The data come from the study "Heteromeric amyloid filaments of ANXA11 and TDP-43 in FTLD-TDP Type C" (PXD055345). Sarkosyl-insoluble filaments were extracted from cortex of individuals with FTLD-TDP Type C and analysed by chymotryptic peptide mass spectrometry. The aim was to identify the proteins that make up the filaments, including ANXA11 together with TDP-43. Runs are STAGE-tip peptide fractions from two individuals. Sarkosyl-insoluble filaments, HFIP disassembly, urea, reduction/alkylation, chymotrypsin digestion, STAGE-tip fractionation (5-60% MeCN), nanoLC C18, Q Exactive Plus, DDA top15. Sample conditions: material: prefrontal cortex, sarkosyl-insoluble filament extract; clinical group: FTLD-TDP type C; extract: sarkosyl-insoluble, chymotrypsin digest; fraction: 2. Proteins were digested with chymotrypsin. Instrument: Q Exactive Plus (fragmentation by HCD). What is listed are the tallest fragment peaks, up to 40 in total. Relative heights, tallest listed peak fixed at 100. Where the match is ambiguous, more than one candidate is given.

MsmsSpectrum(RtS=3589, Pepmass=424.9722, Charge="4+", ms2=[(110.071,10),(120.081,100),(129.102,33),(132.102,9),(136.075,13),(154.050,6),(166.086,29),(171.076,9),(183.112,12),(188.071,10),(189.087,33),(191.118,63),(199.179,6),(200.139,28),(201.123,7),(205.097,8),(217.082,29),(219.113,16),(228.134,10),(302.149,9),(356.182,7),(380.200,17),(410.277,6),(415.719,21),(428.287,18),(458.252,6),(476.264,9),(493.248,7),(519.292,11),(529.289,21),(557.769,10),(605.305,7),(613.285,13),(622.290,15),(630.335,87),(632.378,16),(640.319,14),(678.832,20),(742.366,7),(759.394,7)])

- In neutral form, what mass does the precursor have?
  1695.860 Da, found by subtracting 1.00728 from the m/z and multiplying the difference by 4.

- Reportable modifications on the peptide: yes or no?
  No, none.

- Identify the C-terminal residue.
  M (methionine).

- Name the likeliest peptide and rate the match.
  INLLEEKDHEAVRM
Reliability: near certain

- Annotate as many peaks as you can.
  110.07 H immonium | 200.14 a2 | 228.13 b2 | 458.25 y4-H2O | 476.26 y4 | 493.25 y8(2+) | 557.77 y9(2+) | 605.31 y5 | 613.29 y10-H2O(2+) | 622.29 y10(2+) | 678.83 y11(2+) | 742.37 y6

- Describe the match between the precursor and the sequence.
  The m/z should be 424.9726 in theory, so the error is -1.0 ppm.

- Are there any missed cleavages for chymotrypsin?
  2 found, after L3 and L4.